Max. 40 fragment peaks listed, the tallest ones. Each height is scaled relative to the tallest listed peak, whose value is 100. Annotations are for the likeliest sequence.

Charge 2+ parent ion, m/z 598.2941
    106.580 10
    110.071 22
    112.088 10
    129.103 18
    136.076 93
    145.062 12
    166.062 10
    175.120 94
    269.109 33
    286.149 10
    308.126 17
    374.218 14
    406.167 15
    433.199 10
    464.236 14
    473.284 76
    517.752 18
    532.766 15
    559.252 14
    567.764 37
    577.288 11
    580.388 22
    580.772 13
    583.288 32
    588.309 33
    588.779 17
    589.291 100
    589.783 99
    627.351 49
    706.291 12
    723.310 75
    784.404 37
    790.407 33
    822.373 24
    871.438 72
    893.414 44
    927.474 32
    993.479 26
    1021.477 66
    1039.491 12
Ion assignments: [(175.120, "y1"), (374.218, "y3"), (473.284, "y4"), (588.309, "y5"), (145.062, "b2"), (308.126, "b3"), (723.310, "b7"), (822.373, "b8"), (893.414, "b9"), (1021.477, "b10"), (286.149, "y2-NH3"), (784.404, "y7-NH3"), (871.438, "y8-NH3"), (517.752, "y9-NH3^2"), (706.291, "b7-NH3"), (993.479, "a10"), (589.291, "parent-H2O^2"), (589.783, "parent-NH3^2"), (112.088, "imm. R-NH3"), (136.076, "imm. Y")]
Best hit: SGYSGRDVAQR - 0.90
Modifications: none; Chemical formula: C48H78N18O18; Precursor mass error: -0.4 ppm; Bonds covered: 7 of 10; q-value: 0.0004; Protein match: Activator of (R)-2-hydroxyglutaryl-CoA dehydratase (DEACI_1857, A0A8S0WNB9); Location: 34-44; Organism: Acididesulfobacillus acetoxydans; Measured neutral mass: 1194.574 Da

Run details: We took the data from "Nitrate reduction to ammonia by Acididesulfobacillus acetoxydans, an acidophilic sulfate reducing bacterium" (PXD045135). Organism: Acididesulfobacillus acetoxydans. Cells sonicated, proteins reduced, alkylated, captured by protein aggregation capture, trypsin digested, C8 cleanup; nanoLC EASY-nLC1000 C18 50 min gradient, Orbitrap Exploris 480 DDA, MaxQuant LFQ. Conditions of this sample: strain: DSM 29876; material: cells; medium: anoxic basal medium with glycerol and yeast extract; time: mid-exponential phase; treatment: sulfate as electron acceptor (20 mM sulfate). Proteins were cut into peptides with trypsin. Tandem mass spectra were obtained on Orbitrap Exploris 480 by means of HCD fragmentation.